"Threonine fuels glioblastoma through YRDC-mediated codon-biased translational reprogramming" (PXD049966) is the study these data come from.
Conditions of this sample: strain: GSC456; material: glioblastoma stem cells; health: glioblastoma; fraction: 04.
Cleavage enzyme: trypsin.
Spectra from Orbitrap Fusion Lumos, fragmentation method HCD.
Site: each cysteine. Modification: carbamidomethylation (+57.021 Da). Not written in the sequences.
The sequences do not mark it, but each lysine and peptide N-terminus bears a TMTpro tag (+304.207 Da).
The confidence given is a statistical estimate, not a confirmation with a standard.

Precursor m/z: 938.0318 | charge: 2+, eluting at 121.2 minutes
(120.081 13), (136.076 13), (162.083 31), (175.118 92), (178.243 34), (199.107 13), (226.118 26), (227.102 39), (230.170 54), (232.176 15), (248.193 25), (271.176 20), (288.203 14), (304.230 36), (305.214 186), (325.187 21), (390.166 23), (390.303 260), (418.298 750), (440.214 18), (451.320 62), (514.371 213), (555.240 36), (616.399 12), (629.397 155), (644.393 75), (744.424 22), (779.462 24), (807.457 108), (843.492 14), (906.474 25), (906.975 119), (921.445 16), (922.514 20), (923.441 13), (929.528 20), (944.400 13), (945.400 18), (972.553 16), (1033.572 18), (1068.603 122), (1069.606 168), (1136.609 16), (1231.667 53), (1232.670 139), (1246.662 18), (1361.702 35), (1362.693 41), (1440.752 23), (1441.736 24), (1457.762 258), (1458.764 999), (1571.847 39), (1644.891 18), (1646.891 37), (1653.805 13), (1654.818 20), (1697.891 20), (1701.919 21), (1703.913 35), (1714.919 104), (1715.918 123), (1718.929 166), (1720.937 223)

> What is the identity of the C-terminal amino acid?
It is arginine (R).

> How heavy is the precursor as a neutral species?
Mass (neutral) 1874.049 Da, computed as (m/z − 1.00728) × 2.

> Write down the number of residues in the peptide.
It has 13 residues.

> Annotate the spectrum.
418.298 b(1); 390.303 a(1); 1457.762 y(12); 514.371 y(4); 305.214 tag ion; 629.397 y(5); 1068.603 y(9); 807.457 b(4); 175.118 y(1); 644.393 b(3); 1231.667 y(10); 227.102 internal PE; 555.240 internal PQVDD; 226.118 internal PQ; 779.462 a(4); 390.166 internal PEY; 744.424 y(6); 325.187 internal PQV; 271.176 y(2)-NH3; 1246.662 b(8); 440.214 internal PQVD; 288.203 y(2); 843.492 y(7); 199.107 internal PE-CO; 136.076 immonium Y; 616.399 a(3)

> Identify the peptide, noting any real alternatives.
LPEYPQVDDLLLR
How sure: very strong
Also possible: none

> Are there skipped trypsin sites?
No site was missed.

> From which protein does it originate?
Translation initiation factor eIF2B subunit delta (EIF2B4, Q9UI10), residues 144 to 156.